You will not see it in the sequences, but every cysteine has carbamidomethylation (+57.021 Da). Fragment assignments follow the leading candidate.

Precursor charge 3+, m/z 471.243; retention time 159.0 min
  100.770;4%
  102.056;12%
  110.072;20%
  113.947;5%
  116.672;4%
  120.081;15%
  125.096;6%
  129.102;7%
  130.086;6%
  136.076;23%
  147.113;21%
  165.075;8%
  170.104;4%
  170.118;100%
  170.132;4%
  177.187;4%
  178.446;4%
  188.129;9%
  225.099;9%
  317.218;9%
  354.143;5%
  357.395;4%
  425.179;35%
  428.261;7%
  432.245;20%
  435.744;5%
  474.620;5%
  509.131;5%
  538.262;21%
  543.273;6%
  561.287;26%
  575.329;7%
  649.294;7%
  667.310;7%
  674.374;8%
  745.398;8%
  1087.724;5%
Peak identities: imm(E) 102.06 | imm(H) 110.07 | y1-H2O 129.10 | y1-NH3 130.09 | y1 147.11 | b2 225.10 | y3 317.22 | b3 354.14 | b4 425.18 | y4 432.25 | b5 538.26 | y5-H2O 543.27 | y5 561.29 | b6-H2O 649.29 | b6 667.31 | y6 674.37
Possible peptides: {"HSEALEALEN(deam)GIK": 0.99}
PTMs: deamidation on N10 | Molecular formula: C60H98N16O23 | Share of listed intensity explained: 48% | Backbone bonds with an ion: 10 of 12 | Taxon: Homo sapiens | Observed mass: 1410.707 Da | Stretches of unproven order: H1-S2, G11-I12

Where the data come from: Species of origin: Homo sapiens. Conditions of this sample: material: FFPE prostate tissue; extract: whole cell protein extract; method: super-SILAC spike-in, SAX fractionation, Q Exactive. Digested with trypsin. MS2 fragmentation method: HCD.